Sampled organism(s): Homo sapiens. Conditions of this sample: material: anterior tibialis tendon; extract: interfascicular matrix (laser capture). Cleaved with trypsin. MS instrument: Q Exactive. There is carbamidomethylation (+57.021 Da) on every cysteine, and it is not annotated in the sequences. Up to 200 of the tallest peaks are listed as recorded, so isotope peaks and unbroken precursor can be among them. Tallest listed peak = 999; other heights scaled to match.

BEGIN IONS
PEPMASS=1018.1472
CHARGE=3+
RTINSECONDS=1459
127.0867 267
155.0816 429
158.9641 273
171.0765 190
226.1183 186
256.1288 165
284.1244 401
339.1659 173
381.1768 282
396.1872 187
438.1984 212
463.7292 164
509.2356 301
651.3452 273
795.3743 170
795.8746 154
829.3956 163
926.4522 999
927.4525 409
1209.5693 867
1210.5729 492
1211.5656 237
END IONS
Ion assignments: y9 (829.40), y10 +P (926.45), y10++ (463.73), y13 +PGE (1209.57), y17++ (795.37), int(GP-CO) (127.09), int(GP) (155.08), int(P[Oxidation]G) (171.08), int(PQ) (226.12), int(PGE) (284.12), int(PP[Oxidation]GA) (339.17), int(P[Oxidation]GPP[Oxidation]) (381.18), int(P[Oxidation]GPQ) (396.19), int(P[Oxidation]GPP[Oxidation]G) (438.20), int(P[Oxidation]GPP[Oxidation]GA) (509.24), y17++ isotope (795.87), y10 isotope (927.45), y13 isotope (1210.57), y13 2nd isotope (1211.57)
Shortlist: {"GLP[Oxidation]GPP[Oxidation]GAP[Oxidation]GPQGFQGPPGEPGEPGASGPMGPR": "very low, 30%"}